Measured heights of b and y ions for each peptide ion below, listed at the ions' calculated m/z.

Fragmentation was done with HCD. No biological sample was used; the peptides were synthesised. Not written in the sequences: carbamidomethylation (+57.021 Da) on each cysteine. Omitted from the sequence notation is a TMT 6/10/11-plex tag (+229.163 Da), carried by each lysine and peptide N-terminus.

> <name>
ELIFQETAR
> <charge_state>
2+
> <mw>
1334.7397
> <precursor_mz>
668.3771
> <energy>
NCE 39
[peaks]
(175.119 | 0.770) y(1)
(246.156 | 0.140) y(2)
(347.204 | 0.440) y(3)
(359.213 | 0.830) b(1)
(472.297 | 0.760) b(2)
(476.246 | 0.080) y(4)
(585.381 | 1.000) b(3)
(604.305 | 0.080) y(5)
(732.449 | 0.400) b(4)
(751.373 | 0.230) y(6)
(860.508 | 0.230) b(5)
(864.457 | 0.180) y(7)
(977.541 | 0.240) y(8)
(989.551 | 0.170) b(6)
(1090.598 | 0.050) b(7)

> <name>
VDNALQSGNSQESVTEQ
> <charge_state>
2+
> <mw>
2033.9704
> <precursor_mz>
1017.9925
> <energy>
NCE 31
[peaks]
(147.076 | 1.000) y(1)
(276.119 | 0.200) y(2)
(329.239 | 0.150) b(1)
(377.167 | 0.340) y(3)
(444.266 | 0.320) b(2)
(476.235 | 0.050) y(4)
(558.308 | 0.180) b(3)
(629.346 | 0.500) b(4)
(742.430 | 0.760) b(5)
(870.488 | 0.910) b(6)
(957.520 | 0.260) b(7)
(1014.542 | 0.140) b(8)
(1128.585 | 0.230) b(9)
(1215.617 | 0.090) b(10)
(1343.675 | 0.100) b(11)
(1472.718 | 0.070) b(12)

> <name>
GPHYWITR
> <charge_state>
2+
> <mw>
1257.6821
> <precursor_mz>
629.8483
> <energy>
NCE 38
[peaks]
(175.119 | 1.000) y(1)
(276.167 | 0.160) y(2)
(287.192 | 0.440) b(1)
(342.687 | 0.730) b(4)^2+
(384.244 | 0.060) b(2)
(389.251 | 0.120) y(3)
(435.727 | 0.510) b(5)^2+
(438.230 | 0.090) y(6)^2+
(486.756 | 0.060) y(7)^2+
(492.269 | 0.170) b(6)^2+
(521.303 | 0.720) b(3)
(542.792 | 0.060) b(7)^2+
(575.330 | 0.200) y(4)
(684.367 | 0.660) b(4)
(738.393 | 0.220) y(5)
(870.446 | 0.250) b(5)
(875.452 | 0.100) y(6)
(972.505 | 0.280) y(7)
(983.530 | 0.130) b(6)